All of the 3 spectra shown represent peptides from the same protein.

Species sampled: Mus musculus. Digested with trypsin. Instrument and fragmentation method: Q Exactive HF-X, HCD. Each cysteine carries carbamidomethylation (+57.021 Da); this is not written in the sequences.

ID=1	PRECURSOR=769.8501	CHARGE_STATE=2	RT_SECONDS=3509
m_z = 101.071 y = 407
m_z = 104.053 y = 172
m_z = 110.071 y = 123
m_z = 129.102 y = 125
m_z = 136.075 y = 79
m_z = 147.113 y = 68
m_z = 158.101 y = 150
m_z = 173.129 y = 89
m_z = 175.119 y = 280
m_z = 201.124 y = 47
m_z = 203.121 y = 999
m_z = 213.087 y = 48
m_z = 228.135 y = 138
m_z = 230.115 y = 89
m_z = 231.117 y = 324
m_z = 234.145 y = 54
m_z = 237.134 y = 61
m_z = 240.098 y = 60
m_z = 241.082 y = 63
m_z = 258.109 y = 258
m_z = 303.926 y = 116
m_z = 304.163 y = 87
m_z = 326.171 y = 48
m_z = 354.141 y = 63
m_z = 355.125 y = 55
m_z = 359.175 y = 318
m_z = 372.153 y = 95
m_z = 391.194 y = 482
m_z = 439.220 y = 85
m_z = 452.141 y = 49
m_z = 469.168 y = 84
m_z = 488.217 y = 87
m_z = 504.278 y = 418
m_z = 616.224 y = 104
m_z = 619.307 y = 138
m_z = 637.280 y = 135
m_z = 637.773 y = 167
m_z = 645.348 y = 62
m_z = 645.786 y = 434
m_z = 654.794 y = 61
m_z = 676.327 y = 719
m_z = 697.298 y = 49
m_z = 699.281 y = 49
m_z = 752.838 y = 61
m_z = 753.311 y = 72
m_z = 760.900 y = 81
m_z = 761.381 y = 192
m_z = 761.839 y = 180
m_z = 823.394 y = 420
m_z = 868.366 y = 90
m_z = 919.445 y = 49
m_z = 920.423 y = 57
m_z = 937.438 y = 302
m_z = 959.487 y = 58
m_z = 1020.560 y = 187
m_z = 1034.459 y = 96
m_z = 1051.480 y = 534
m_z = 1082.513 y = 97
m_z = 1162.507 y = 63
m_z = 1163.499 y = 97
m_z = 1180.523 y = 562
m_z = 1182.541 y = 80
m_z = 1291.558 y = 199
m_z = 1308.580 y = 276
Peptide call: MVQENNFGDISER [confident]
Matched peaks: {"101.07": "imm Q", "104.05": "imm M", "173.13": "internal IS-CO", "175.12": "y1", "201.12": "internal IS", "203.12": "a2", "228.14": "internal VQ", "230.12": "internal QE-CO", "231.12": "b2", "240.10": "internal QE-H2O", "258.11": "internal QE", "304.16": "y2", "354.14": "internal QEN-H2O", "359.18": "b3", "372.15": "internal QEN", "391.19": "y3", "488.22": "b4", "504.28": "y4", "619.31": "y5", "645.79": "y11-H2O 2+", "654.79": "y11 2+", "676.33": "y6", "699.28": "b6-NH3", "823.39": "y7", "937.44": "y8", "1034.46": "y9-NH3", "1051.48": "y9", "1162.51": "y10-H2O", "1163.50": "y10-NH3", "1180.52": "y10", "1291.56": "y11-NH3", "1308.58": "y11"}

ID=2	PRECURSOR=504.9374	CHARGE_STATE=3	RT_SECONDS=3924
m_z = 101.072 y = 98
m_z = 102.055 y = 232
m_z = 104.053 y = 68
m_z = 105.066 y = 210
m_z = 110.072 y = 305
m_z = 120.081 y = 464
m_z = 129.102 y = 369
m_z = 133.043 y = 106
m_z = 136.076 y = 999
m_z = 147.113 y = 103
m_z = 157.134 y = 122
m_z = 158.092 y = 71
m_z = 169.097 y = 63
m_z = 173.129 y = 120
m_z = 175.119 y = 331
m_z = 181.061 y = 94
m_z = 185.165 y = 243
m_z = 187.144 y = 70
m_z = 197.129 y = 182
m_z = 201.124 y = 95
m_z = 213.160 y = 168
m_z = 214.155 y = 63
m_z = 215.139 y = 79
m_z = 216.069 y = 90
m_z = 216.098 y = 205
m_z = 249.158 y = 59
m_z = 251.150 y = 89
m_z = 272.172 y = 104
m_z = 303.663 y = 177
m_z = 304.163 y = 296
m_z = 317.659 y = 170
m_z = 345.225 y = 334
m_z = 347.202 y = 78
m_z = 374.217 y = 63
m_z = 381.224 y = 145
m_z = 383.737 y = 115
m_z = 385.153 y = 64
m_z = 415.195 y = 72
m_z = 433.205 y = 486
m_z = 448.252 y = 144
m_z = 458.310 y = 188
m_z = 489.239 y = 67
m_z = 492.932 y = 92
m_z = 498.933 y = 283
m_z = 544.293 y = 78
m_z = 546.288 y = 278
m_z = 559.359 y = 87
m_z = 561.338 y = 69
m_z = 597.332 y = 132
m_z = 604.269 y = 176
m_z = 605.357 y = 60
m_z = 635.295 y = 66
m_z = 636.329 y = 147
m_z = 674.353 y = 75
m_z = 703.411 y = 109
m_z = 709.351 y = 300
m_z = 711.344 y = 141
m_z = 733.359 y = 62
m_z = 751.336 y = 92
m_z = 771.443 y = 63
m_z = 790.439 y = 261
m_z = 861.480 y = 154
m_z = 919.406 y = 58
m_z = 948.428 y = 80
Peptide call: QLCLHASGSTLGLR [confident]
Matched peaks: {"101.07": "a1", "110.07": "imm H", "133.04": "imm C(cam)", "158.09": "y1-NH3", "175.12": "y1", "214.16": "a2", "216.10": "internal ASG", "317.66": "b5-H2O 2+", "345.23": "y3", "385.15": "b3-NH3", "458.31": "y4", "498.93": "parent-H2O 3+", "559.36": "y5", "635.30": "b5-NH3", "636.33": "y12 2+", "703.41": "y7", "790.44": "y8", "861.48": "y9"}

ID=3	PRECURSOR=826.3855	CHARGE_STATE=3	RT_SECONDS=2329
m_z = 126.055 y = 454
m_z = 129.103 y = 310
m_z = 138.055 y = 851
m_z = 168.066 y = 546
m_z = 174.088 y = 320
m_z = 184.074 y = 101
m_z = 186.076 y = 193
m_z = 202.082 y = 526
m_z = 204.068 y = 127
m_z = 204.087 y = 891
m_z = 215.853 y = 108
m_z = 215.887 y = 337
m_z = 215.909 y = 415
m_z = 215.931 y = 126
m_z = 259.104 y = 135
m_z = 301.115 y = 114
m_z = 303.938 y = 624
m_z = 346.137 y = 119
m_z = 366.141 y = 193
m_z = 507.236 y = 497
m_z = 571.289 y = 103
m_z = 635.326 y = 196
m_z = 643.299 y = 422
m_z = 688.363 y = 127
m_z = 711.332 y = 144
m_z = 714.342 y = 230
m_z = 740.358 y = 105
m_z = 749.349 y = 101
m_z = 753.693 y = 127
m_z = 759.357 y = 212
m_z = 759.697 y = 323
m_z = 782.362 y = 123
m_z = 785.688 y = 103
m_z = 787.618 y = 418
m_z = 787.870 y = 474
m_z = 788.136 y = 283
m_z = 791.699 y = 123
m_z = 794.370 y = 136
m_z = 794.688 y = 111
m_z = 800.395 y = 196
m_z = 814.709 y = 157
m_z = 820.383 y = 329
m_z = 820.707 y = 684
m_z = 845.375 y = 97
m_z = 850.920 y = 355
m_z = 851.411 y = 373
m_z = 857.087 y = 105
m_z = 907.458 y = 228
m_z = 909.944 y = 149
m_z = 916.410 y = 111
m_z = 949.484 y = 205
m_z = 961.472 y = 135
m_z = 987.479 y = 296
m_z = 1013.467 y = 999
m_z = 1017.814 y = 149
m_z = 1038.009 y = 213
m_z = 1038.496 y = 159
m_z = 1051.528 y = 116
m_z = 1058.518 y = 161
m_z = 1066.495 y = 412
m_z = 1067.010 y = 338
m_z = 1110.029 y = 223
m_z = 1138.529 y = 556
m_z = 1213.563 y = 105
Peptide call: NSGSGTCLTSQDKKPAMAPCNPR [confident]
Matched peaks: {"174.09": "a2", "184.07": "b2-H2O", "202.08": "b2", "259.10": "b3", "346.14": "b4", "507.24": "y9 2+", "571.29": "y10 2+", "635.33": "y11 2+", "643.30": "y5", "714.34": "y6", "759.36": "y21 3+", "759.70": "y21 3+ iso1", "800.40": "y14 2+", "820.38": "parent-H2O 3+", "820.71": "parent-NH3 3+", "845.38": "y7", "850.92": "y15 2+", "907.46": "y16 2+", "916.41": "y8", "987.48": "y17 2+", "1013.47": "y9", "1038.01": "y18 2+", "1066.50": "y19 2+", "1110.03": "y20 2+", "1138.53": "y21 2+"}

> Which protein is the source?
Polypeptide N-acetylgalactosaminyltransferase 6 (Galnt6, Q8C7U7).

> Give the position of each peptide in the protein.
MVQENNFGDISER (453-465), QLCLHASGSTLGLR (551-564), NSGSGTCLTSQDKKPAMAPCNPR (591-613).

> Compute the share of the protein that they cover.
Coverage: 50 of 622 residues, 8%.